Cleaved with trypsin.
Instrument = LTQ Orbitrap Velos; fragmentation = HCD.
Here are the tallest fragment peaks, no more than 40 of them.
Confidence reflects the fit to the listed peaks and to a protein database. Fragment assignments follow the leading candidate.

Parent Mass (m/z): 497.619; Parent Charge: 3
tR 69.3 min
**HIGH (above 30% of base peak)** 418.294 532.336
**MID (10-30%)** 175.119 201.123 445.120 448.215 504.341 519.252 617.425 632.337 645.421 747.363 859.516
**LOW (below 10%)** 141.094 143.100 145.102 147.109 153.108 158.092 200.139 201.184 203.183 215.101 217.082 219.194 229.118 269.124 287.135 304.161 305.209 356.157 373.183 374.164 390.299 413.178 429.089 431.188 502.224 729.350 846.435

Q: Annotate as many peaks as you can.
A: {"y1": 175.119, "y2": 304.161, "y4": 448.215, "y5": 519.252, "y6": 632.337, "y7": 747.363, "y8": 846.435, "b1": 418.294, "b2": 532.336, "b3": 645.421, "b5": 859.516, "y1-NH3": 158.092, "y2-NH3": 287.135, "y3-H2O": 373.183, "y3-NH3": 374.164, "y4-NH3": 431.188, "y5-NH3": 502.224, "y7-H2O": 729.350, "a1": 390.299, "a2": 504.341, "a3": 617.425, "int(DL-CO)": 201.123, "int(VD)": 215.101, "int(SE)": 217.082, "int(DL)": 229.118, "whole tag": 305.209}

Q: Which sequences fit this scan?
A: (+304.21)-LNLVDLAGSER
Confidence in the match: 85%
Next best: (+304.21)-INLVDLAGSER (10%)
The I/L forms fit the peaks equally well.

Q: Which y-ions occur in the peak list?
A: y1, y2, y4, y5, y6, y7 and y8.